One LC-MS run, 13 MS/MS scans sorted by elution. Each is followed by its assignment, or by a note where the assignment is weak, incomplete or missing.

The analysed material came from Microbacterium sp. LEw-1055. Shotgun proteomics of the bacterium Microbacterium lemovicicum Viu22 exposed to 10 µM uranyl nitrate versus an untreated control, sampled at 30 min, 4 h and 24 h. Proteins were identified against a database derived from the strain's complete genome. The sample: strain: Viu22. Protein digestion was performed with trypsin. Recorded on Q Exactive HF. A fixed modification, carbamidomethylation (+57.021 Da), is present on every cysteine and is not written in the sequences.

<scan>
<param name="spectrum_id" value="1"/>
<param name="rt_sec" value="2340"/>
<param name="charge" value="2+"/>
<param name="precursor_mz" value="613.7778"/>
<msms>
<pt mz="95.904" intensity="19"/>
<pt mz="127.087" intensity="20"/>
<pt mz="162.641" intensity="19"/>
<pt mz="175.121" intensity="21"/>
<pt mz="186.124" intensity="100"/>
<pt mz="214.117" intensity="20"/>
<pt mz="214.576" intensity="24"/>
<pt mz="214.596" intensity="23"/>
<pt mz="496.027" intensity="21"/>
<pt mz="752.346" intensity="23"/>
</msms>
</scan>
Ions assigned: y1 (175.12), y6 (752.35), b2 (214.12), a2 (186.12)
ID: NVNM(ox)SDEFVR
Conf.: fairly high, 90%
Other contenders: none in contention
Modified residues: oxidation on M4 | Protein: DUF885 domain-containing protein (RSA3_16050, A0A147F3Y1) | Order not shown by the fragments: N1-V2, N3-M4, S5-V9

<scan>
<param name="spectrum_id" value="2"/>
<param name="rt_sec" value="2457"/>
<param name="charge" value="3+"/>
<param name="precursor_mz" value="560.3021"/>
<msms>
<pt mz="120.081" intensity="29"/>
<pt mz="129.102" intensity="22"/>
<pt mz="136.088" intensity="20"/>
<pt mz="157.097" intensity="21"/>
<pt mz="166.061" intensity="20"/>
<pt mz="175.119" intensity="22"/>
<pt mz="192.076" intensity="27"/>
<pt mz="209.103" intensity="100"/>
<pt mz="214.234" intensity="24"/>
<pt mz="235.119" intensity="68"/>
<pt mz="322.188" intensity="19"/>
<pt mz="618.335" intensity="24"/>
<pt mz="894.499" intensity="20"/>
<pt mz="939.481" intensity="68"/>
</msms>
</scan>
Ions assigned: y1 (175.12), y5 (618.34), y8 (939.48), b2 (209.10), b3 (322.19), int(PH) (235.12), F immonium (120.08)
ID: AHLAPHLPSHPFAQR
Conf.: fairly high, 90%
Other contenders: none in contention
Modified residues: none | Order not shown by the fragments: A1-H2, A4-L7, P8-H10, P11-Q14

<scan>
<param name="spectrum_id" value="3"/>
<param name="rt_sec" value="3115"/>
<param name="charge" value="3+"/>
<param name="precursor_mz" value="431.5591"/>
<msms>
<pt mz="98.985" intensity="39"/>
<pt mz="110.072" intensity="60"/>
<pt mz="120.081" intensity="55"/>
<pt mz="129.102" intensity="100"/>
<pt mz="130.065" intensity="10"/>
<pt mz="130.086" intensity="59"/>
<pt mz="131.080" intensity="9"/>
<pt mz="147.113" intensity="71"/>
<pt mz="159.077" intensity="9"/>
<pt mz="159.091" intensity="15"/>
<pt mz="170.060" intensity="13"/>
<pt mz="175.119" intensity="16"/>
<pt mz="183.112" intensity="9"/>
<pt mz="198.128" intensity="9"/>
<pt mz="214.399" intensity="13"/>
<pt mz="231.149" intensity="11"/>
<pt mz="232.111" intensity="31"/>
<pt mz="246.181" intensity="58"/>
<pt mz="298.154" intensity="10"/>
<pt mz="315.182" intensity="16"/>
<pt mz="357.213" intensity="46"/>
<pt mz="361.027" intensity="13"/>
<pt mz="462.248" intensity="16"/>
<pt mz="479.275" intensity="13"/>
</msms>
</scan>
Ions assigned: y1 (147.11), y2 (246.18), b2 (315.18), b3 (462.25), y1-H2O (129.10), y1-NH3 (130.09), y3-H2O (357.21), b2-NH3 (298.15), F immonium (120.08), W immonium (159.09)
ID: KWFQDNVEVK
Conf.: fairly high, 90%
Other contenders: none in contention
Modified residues: none | Order not shown by the fragments: K1-W2, Q4-E8

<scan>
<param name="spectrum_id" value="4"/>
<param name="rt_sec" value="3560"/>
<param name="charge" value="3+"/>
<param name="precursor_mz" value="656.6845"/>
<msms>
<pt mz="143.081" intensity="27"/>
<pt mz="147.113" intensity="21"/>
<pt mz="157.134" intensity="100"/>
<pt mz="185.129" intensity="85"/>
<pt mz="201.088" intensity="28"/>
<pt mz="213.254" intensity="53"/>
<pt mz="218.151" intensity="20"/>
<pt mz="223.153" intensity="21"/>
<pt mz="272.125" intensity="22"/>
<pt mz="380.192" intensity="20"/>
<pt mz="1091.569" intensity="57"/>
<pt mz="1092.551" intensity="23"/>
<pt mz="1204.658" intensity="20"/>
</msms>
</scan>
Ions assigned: y1 (147.11), y2 (218.15), y10 (1091.57), y11 (1204.66), b2 (185.13), a2 (157.13), int(AA) (143.08), int(AE) (201.09), int(AAE) (272.13), int(LEH) (380.19)
ID: LAAELEHLSTTGREEIAK
Conf.: fairly high, 90%
Other contenders: none in contention
Modified residues: none | Order not shown by the fragments: L1-A2, A3-H7, S9-I16

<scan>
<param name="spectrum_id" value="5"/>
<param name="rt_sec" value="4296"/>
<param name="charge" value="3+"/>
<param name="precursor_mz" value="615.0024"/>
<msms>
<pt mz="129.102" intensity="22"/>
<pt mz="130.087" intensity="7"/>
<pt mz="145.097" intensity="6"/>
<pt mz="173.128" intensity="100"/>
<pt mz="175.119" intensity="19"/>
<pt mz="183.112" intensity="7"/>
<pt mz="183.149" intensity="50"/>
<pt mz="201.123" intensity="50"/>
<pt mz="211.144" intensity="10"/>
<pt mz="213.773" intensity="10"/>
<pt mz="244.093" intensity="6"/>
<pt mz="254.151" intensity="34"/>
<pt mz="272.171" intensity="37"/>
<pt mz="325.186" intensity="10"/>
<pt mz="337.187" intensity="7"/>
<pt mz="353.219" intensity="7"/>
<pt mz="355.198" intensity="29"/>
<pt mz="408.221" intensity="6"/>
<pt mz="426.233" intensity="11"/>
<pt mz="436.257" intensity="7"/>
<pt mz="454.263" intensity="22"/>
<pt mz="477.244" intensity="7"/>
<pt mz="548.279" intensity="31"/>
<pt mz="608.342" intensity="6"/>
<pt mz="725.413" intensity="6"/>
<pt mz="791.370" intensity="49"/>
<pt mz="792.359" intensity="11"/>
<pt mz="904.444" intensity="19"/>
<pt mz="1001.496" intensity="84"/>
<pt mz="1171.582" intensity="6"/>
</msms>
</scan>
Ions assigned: y1 (175.12), y4 (477.24), y5 (548.28), y7 (791.37), y8 (904.44), y9 (1001.50), b2 (201.12), b2-H2O (183.11), b3-H2O (254.15), b4-H2O (355.20), b5-H2O (454.26), b8-H2O (725.41), a2 (173.13), int(PL-CO) (183.15), int(PL) (211.14), int(NE) (244.09), int(PLN) (325.19)
ID: TVATVVTAVPLNEAQSSR
Conf.: fairly high, 90%
Other contenders: none in contention
Modified residues: none | Order not shown by the fragments: T1-V2, A3-V9, N12-E13, Q15-S17

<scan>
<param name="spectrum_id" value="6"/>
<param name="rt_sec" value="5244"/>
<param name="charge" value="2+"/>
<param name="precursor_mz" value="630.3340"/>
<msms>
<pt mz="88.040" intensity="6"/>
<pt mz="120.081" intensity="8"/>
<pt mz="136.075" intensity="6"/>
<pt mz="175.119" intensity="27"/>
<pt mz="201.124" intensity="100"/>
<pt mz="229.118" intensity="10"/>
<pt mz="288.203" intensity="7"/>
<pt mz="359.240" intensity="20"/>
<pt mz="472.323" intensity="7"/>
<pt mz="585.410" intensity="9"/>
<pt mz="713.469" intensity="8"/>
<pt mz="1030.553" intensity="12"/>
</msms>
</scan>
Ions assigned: y1 (175.12), y2 (288.20), y3 (359.24), y4 (472.32), y5 (585.41), y6 (713.47), y9 (1030.55), b2 (229.12), a1 (88.04), a2 (201.12)
ID: DLSDDQLIALR isolated at M+1
Conf.: fairly high, 90%
Other contenders: none in contention
Modified residues: none | Order not shown by the fragments: D1-L2, S3-D5

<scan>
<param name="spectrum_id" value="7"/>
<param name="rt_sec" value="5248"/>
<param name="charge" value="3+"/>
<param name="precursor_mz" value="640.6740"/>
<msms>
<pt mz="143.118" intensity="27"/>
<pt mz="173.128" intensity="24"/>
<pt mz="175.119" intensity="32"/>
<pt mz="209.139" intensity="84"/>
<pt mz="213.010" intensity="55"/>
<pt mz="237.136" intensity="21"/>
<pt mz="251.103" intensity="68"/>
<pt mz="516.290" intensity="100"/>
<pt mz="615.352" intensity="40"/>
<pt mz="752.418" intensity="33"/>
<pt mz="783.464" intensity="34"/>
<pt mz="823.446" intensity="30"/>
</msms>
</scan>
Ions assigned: y1 (175.12), y5 (516.29), y6 (615.35), y7 (752.42), a2 (251.10), int(VH-CO) (209.14), int(VH) (237.14)
ID: DYVHVADIALAHVAAAQR
Conf.: fairly high, 90%
Other contenders: none in contention
Modified residues: none | Order not shown by the fragments: D1-A11, A14-Q17

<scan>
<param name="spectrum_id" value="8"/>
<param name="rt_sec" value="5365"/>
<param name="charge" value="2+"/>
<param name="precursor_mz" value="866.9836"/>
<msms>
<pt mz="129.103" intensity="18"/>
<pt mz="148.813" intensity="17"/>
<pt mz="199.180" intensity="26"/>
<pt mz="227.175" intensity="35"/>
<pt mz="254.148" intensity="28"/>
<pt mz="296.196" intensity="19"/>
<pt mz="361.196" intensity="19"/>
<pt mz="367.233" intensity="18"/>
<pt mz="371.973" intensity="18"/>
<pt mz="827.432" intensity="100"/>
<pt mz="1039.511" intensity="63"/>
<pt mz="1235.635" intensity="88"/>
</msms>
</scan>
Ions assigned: y7 (827.43), y9 (1039.51), y11 (1235.64), b2 (227.18), b4-H2O (367.23), a2 (199.18)
ID: LLASLPVPDPVQQEAR
Conf.: fairly high, 90%
Other contenders: none in contention
Modified residues: none | Order not shown by the fragments: A3-L5, P6-V7, P8-D9, P10-R16

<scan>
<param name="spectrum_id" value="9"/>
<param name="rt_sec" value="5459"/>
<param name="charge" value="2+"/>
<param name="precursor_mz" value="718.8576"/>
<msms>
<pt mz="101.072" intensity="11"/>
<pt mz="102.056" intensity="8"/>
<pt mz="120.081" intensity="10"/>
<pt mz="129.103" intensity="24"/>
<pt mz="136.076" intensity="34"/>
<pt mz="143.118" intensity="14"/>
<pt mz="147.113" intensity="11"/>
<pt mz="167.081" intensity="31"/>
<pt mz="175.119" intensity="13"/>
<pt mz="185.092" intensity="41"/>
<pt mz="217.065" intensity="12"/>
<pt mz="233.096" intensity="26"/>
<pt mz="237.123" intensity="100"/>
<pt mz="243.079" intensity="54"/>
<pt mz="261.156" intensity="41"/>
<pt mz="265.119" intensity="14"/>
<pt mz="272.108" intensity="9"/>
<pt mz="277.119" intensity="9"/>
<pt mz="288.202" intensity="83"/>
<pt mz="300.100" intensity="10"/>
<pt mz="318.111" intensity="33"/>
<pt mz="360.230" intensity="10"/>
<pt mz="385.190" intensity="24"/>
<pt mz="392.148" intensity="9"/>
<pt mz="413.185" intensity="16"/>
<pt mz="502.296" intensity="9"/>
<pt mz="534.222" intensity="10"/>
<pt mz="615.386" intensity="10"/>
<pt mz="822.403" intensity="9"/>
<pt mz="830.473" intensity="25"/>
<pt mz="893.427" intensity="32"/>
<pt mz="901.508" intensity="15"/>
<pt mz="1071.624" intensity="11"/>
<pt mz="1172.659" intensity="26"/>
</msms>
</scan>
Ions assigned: y1 (147.11), y2 (261.16), y3 (360.23), y7 (822.40), y8 (893.43), b3 (318.11), y1-H2O (129.10), b2-H2O (243.08), b3-H2O (300.10), b4-H2O (413.19), a1 (102.06), a2 (233.10), int(DEF) (392.15), F immonium (120.08)
ID: EMGLLAADEFVNK
Conf.: high, 99%
Other contenders: none in contention
Modified residues: none | Order not shown by the fragments: E1-G3, A7-F10
Probable second peptide in the scan: TYTGLASQLVDLR (2+, m/z 718.89): y1 (175.12), b2 (265.12), y2 (288.20), y4 (502.30), y5 (615.39), y7 (830.47), y8 (901.51), y11 (1172.66)

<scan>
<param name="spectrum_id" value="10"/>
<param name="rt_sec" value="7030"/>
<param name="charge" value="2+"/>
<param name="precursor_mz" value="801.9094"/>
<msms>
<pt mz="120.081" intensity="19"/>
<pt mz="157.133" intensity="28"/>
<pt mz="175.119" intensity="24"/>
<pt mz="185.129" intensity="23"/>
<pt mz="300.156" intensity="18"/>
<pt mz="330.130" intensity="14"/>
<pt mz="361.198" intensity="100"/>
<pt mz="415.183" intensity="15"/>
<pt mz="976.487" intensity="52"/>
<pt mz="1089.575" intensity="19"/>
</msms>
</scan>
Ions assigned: y1 (175.12), y2 (361.20), y8 (976.49), y9 (1089.58), b2 (185.13), b3 (300.16), b4 (415.18), a2 (157.13), int(DDV) (330.13)
ID: ALDDVLAQSLTDWR
Conf.: high, 99%
Other contenders: none in contention
Modified residues: none | Order not shown by the fragments: A1-L2, A7-D12

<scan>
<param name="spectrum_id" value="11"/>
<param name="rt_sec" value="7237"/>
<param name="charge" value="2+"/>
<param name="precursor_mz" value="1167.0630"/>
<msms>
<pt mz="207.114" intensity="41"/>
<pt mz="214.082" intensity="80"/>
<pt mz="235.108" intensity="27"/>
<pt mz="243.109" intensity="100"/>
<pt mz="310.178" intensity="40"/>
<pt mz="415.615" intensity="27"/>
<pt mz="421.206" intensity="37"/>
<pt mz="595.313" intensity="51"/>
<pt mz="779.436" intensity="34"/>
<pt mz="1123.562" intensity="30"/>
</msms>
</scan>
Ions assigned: y2 (310.18), y5 (595.31), y7 (779.44), y11 (1123.56), b2 (235.11), y3-H2O (421.21), a2 (207.11), int(NQ) (243.11)
ID: SFNQLGFEGMVAASDALGVEYK
Conf.: low, 60%
Other contenders: none in contention

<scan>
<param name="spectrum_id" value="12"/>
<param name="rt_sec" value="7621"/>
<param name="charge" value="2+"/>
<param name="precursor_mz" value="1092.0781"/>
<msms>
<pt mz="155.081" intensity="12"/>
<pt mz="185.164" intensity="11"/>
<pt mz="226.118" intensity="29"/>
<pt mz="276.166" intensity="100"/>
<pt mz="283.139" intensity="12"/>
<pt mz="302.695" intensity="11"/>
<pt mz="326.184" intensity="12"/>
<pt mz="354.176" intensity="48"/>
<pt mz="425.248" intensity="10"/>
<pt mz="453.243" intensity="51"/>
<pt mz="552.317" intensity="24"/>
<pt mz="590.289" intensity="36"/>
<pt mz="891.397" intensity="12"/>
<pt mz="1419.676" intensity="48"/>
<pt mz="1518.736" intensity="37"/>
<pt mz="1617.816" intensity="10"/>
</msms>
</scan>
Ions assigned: y2 (276.17), y6 (590.29), y8 (891.40), y14 (1419.68), y15 (1518.74), y16 (1617.82), a2 (185.16), int(PG) (155.08), int(PGA) (226.12), int(PGAG) (283.14), int(PGAGA) (354.18), int(PGAGAV) (453.24)
ID: VIPGAGAVVGSALSIWDAAGDTR
Conf.: fairly high, 90%
Other contenders: none in contention
Modified residues: none | Order not shown by the fragments: V1-A7, G10-I15, W16-D17, A18-D21, T22-R23

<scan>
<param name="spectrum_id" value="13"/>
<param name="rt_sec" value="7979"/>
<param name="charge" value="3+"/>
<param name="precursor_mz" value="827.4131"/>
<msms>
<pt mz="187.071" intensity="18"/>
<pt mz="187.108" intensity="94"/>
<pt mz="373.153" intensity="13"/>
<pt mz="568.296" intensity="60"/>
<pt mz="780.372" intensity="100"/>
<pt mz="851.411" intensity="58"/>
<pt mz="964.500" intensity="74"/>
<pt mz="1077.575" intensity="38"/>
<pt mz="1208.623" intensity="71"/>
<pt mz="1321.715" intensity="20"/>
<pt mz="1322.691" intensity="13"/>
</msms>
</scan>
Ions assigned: y4 (568.30), y6 (780.37), y7 (851.41), y8 (964.50), y9 (1077.58), y10 (1208.62), y11 (1321.72), b2 (187.11), int(AD) (187.07), int(WAD) (373.15)
ID: SVADATEWADLIMILAPDQHQR
Conf.: fairly high, 90%
Other contenders: none in contention
Modified residues: none | Order not shown by the fragments: S1-V2, A3-L11, P17-D18, Q19-R22